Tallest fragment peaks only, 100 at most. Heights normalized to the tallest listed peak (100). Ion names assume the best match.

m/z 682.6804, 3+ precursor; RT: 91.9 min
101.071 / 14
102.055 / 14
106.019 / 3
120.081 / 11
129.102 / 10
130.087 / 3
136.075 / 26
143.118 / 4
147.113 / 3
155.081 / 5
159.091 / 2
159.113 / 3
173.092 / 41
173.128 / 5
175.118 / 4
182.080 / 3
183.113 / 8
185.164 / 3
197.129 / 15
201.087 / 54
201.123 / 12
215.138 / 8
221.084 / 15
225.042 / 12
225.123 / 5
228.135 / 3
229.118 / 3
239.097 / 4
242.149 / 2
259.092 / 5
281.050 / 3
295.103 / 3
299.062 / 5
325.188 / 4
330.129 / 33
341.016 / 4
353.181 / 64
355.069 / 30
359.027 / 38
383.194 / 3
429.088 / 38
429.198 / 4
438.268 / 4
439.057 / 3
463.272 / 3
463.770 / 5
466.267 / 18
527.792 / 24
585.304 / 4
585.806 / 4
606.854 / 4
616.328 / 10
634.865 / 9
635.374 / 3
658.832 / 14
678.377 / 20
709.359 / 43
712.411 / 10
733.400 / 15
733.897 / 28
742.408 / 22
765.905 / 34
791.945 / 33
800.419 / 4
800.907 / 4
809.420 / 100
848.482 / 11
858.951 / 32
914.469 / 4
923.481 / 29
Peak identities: [(809.420, "y(15)++"), (201.087, "b(2)+"), (709.359, "y(13)++"), (173.092, "a(2)+"), (765.905, "y(14)++"), (330.129, "b(3)+"), (858.951, "y(16)++"), (923.481, "y(17)++"), (527.792, "y(10)++"), (197.129, "int. PV"), (658.832, "y(12)++"), (102.055, "immonium E"), (201.123, "int. SI"), (120.081, "immonium F"), (712.411, "y(7)+"), (183.113, "int. SI-H2O"), (215.138, "int. IT"), (173.128, "int. SI-CO"), (259.092, "int. EE"), (800.907, "y(15)-NH3++"), (914.469, "y(17)-H2O++"), (800.419, "y(15)-H2O++"), (585.806, "y(11)++ M+1"), (175.118, "y(1)+"), (585.304, "y(11)++"), (429.198, "b(4)+"), (463.272, "y(9)++"), (229.118, "int. EV")]
Leading candidate: AEEVSITFDEGRPVAVNGR, 0.99
Molecular formula: C87H140N26O31; Monoisotopic mass: 2045.0178 Da; Error: +0.8 ppm; Backbone bonds with an ion: 11 of 18; Order not shown by the fragments: A1-E2, G11-R12, P13-G18

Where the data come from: Proteins were proteolysed with trypsin. Spectra were acquired by HCD fragmentation; the instrument was Q Exactive HF.